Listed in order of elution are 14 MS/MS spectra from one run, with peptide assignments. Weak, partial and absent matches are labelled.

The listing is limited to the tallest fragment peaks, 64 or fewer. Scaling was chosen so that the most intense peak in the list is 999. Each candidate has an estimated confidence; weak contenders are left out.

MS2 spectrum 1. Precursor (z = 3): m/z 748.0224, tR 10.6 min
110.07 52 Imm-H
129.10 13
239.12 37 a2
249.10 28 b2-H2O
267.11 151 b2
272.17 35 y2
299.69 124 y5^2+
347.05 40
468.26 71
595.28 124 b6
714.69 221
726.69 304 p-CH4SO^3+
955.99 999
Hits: {"HESAGLKGTDAM[Oxidation]GEEN[Deamidated]GLRPR": "60%"}
Precursor neutral mass: 2241.045 Da

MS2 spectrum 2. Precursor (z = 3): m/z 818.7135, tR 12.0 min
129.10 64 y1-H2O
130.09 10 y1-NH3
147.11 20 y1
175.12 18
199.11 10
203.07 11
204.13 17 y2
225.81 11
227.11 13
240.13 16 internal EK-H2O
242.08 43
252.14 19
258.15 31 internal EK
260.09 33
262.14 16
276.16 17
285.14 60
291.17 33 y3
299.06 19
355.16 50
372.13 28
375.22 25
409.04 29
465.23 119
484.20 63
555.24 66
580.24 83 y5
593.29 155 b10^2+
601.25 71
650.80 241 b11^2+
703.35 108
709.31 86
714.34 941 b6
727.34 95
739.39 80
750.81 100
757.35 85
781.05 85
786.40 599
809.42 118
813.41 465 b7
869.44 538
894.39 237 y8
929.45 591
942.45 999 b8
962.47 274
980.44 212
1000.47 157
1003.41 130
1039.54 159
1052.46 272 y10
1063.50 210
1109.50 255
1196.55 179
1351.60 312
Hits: {"LREEADVEKDDTSASLNC[Carbamidomethyl]ESGK selected as M+1": "90%"}
Molecular formula: C97H161N29O43S
Monoisotopic mass: 2452.1024 Da
Cleavages seen: 11 of 21
Precursor neutral mass: 2453.119 Da (M+1 peak)

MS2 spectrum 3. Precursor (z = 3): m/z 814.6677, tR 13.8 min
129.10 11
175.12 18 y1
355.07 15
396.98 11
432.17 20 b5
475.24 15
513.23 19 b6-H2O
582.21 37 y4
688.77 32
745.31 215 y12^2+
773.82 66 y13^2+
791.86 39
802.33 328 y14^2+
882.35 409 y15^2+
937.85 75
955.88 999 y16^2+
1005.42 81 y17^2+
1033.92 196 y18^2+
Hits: {"SGETGVFC[Carbamidomethyl]GGPPPESERDC[Carbamidomethyl]C[Carbamidomethyl]SR selected as M+1": "90%"}
Molecular formula: C96H149N31O38S3
Monoisotopic mass: 2439.9842 Da
Cleavages seen: 9 of 21
Precursor neutral mass: 2440.981 Da (M+1 peak)

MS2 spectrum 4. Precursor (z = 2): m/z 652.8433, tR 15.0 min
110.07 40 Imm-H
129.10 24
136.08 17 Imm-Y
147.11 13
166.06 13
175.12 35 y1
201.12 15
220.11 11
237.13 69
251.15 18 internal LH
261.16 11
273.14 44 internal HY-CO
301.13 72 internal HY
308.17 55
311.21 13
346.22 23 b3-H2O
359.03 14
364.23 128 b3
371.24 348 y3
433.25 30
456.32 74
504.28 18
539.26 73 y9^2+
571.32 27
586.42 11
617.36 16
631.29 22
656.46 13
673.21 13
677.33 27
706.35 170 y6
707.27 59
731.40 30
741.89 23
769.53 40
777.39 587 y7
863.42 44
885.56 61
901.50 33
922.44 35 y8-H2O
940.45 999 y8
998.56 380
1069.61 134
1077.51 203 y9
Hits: {"ILHYAGYDPVR selected as M+1": "99%"}
Molecular formula: C61H90N16O16
Monoisotopic mass: 1302.6721 Da
Cleavages seen: 6 of 10
Precursor neutral mass: 1303.672 Da (M+1 peak)

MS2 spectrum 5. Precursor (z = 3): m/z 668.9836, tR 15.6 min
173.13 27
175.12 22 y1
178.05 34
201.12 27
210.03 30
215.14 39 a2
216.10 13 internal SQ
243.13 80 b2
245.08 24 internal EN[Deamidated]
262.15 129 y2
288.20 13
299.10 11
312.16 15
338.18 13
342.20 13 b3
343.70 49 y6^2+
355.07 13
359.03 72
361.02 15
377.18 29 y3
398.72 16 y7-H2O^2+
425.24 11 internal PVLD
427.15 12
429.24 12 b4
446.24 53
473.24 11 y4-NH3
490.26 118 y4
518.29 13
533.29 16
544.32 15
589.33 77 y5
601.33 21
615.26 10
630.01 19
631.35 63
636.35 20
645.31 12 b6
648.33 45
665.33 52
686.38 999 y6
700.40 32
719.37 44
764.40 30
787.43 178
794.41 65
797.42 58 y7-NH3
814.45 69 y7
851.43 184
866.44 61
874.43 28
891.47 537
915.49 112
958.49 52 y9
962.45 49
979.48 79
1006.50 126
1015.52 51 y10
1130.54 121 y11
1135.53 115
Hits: {"LEVSSETEN[Deamidated]GGSQPVLDSR": "90%"}
Molecular formula: C81H133N23O36
Monoisotopic mass: 2003.9284 Da
Cleavages seen: 14 of 18
Precursor neutral mass: 2003.929 Da

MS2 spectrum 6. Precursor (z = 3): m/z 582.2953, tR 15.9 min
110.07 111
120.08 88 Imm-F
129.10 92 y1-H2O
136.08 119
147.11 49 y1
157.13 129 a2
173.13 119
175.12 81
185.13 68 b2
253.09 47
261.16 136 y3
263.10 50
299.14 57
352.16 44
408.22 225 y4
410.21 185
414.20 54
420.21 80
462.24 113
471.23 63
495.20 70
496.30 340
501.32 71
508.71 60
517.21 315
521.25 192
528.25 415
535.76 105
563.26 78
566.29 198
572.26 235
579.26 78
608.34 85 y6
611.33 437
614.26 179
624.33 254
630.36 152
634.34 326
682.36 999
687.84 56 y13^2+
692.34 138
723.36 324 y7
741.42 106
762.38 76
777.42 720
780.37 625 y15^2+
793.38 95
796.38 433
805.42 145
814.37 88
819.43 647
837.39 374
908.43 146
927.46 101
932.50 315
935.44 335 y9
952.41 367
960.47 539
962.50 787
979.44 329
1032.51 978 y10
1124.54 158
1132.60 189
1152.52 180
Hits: {"ALNAARDPPDDSLFGGK selected as M+1": "99%"}
Molecular formula: C75H118N22O26
Monoisotopic mass: 1742.8588 Da
Cleavages seen: 9 of 16
Precursor neutral mass: 1743.864 Da (M+1 peak)

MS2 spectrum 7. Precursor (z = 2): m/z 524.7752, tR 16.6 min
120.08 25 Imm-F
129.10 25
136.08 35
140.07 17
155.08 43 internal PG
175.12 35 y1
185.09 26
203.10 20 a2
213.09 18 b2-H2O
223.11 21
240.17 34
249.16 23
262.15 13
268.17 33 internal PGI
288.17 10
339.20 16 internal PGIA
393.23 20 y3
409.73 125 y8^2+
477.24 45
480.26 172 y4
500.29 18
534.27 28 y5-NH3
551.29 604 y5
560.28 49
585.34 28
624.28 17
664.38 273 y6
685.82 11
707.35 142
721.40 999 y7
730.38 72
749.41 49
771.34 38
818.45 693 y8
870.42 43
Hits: {"ETPGIASFAR": "99%"}
Molecular formula: C46H73N13O15
Monoisotopic mass: 1047.5349 Da
Cleavages seen: 7 of 9
Precursor neutral mass: 1047.536 Da

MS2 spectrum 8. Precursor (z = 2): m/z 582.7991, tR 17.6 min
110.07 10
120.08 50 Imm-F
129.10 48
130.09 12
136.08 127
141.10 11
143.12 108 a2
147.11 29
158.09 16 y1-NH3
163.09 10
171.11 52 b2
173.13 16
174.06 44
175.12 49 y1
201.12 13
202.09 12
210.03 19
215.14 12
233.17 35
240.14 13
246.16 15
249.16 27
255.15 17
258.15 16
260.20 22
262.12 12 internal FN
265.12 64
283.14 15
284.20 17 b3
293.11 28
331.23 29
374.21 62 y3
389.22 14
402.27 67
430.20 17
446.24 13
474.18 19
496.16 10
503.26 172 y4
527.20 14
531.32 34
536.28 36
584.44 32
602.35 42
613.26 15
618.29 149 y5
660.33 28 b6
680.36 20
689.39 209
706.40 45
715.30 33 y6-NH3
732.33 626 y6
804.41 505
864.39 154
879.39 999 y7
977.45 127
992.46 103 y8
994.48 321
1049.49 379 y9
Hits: {"LGLFNDEAQR selected as M+2": "99%"}
Molecular formula: C50H79N15O17
Monoisotopic mass: 1161.5778 Da
Cleavages seen: 8 of 9
Precursor neutral mass: 1163.584 Da (M+2 peak)

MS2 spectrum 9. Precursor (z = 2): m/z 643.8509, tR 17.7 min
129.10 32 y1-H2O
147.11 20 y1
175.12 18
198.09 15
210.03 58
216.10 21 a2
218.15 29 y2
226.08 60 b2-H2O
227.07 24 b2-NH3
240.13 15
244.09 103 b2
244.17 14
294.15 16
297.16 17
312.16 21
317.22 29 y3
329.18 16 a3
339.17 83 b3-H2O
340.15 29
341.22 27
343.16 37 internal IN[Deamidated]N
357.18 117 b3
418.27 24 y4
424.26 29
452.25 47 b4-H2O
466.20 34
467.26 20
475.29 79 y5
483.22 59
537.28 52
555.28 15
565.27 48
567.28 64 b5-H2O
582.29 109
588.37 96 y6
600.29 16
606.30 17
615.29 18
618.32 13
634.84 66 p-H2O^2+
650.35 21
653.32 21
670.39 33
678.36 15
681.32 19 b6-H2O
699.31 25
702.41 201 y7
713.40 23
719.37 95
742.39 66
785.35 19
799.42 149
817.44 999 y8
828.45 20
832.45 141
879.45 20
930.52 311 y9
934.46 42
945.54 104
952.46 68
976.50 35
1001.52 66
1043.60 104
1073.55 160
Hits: {"QDLIN[Deamidated]NLGTVAK": "95%"}
Molecular formula: C55H95N15O20
Monoisotopic mass: 1285.6878 Da
Cleavages seen: 10 of 11
Precursor neutral mass: 1285.687 Da

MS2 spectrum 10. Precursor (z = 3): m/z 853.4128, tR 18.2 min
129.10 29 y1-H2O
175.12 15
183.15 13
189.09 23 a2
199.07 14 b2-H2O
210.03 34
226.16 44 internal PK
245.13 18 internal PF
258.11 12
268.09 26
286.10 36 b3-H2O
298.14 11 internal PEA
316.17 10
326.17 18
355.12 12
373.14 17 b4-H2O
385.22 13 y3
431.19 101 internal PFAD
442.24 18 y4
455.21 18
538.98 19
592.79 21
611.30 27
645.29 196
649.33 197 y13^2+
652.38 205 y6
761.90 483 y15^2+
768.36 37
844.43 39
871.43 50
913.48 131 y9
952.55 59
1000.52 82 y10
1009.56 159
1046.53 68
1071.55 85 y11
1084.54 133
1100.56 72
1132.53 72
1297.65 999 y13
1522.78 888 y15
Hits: {"DTSSPFADVDPKPEASGGFPLGHTK selected as M+1": "90%"}
Molecular formula: C113H169N29O39
Monoisotopic mass: 2556.2132 Da
Cleavages seen: 8 of 24
Precursor neutral mass: 2557.217 Da (M+1 peak)

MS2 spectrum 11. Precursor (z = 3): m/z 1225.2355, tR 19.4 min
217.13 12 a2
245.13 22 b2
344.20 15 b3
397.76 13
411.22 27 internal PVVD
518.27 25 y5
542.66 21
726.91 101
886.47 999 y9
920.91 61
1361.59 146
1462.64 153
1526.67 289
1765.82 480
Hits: {"FPVVDAGPEETPRPEVESM[Oxidation]LDSESGDPTGLGQASR selected as M+1": "55%"}
Precursor neutral mass: 3672.685 Da (M+1 peak)

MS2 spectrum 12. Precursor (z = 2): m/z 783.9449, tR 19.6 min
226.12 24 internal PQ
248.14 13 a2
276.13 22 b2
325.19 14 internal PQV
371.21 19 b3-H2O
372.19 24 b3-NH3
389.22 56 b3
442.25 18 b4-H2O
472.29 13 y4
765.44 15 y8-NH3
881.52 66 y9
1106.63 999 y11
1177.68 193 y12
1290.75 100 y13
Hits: {"QFLAPQVPAAAPLSR selected as M+1": "90%"}
Molecular formula: C72H116N20O19
Monoisotopic mass: 1564.8726 Da
Cleavages seen: 5 of 14
Precursor neutral mass: 1565.875 Da (M+1 peak)

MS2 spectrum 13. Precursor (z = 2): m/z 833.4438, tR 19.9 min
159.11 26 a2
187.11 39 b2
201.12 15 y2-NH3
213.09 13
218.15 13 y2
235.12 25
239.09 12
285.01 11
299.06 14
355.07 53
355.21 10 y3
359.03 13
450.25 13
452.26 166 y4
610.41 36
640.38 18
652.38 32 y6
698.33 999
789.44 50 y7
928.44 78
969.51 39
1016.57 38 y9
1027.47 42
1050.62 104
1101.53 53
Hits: {"SVVTDFLNHSLPHAK selected as M+1": "99%"}
Molecular formula: C75H117N21O22
Monoisotopic mass: 1663.8682 Da
Cleavages seen: 7 of 14
Precursor neutral mass: 1664.873 Da (M+1 peak)

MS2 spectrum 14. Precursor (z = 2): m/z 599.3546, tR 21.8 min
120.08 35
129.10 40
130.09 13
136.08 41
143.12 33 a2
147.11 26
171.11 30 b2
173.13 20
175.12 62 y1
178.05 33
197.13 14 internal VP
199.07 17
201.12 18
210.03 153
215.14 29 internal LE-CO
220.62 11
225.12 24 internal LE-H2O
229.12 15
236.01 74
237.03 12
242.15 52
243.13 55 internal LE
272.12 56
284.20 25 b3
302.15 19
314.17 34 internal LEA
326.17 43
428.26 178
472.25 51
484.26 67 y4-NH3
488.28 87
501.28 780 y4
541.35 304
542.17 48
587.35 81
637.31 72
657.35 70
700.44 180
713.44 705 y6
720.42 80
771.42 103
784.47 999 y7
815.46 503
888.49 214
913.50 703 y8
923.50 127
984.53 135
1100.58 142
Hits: {"GLLEALVPQTR selected as M+1": "99%"}
Molecular formula: C53H93N15O16
Monoisotopic mass: 1195.6925 Da
Cleavages seen: 6 of 10
Precursor neutral mass: 1196.695 Da (M+1 peak)

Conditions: The study covers Toxoplasma gondii RH and Toxoplasma gondii PRU. The study asks which proteins bind the Toxoplasma gondii MORC protein, a transcriptional repressor of sexual commitment. HA-Flag-tagged MORC was affinity purified from tachyzoites of two strains (RH and Pru, both lacking ku80), and the co-purified proteins were separated by gel and identified by tandem mass spectrometry. Sample details: genotype: HA-Flag-tagged MORC, ku80 knockout; material: parasite cell extract, affinity purified eluate gel band; treatment: anti-FLAG pull-down of MORC. Digestion of the proteins employed trypsin.